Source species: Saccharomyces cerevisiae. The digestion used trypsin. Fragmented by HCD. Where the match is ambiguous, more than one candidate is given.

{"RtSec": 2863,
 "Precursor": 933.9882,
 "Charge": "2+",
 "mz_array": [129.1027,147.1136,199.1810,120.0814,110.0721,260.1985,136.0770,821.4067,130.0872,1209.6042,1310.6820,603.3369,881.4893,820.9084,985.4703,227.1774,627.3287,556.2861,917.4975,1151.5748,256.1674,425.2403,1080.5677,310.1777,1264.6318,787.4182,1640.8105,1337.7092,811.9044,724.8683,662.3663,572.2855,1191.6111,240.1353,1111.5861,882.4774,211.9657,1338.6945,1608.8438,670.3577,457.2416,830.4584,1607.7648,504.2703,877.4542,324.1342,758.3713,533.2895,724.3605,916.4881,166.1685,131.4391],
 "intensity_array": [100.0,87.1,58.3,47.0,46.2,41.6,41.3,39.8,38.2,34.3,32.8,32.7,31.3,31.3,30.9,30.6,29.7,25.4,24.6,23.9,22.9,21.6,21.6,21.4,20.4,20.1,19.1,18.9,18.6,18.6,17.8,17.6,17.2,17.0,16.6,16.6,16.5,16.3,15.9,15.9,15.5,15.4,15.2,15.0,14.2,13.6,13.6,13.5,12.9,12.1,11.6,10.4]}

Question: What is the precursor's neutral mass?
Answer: M = (m/z − 1.00728) × 2 = 1865.962 Da.

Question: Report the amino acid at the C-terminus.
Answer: K (lysine).

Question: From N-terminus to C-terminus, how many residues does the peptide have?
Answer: Residue count: 16.

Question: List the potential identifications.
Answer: LISSEKEYSNIVEDIK (90%)

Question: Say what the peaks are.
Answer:
y1-H2O 129.1027
y1-NH3 130.0872
Imm-Y 136.0770
y1 147.1136
a2 199.1810
b2 227.1774
y2 260.1985
y4 504.2703
y5 603.3369
y12-H2O^2 724.8683
b7 787.4182
y14-H2O^2 811.9044
y14^2 820.9084
y14^2 iso1 821.4067
y7 830.4584
y15^2 877.4542
y8 917.4975
y9 1080.5677
b10 1151.5748
y10-H2O 1191.6111
y10 1209.6042
b11 1264.6318
y11 1337.7092
b14 1607.7648
y14 1640.8105

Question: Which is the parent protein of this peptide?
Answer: Iron-sulfur cluster biogenesis chaperone, mitochondrial (SSQ1, Q05931), residues 592 to 607.

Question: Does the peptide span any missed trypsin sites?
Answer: 1, after K6.

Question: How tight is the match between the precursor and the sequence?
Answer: From the calculated m/z, 933.9884, an error of -0.2 ppm follows.

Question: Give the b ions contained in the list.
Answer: b2, b7, b10, b11 and b14.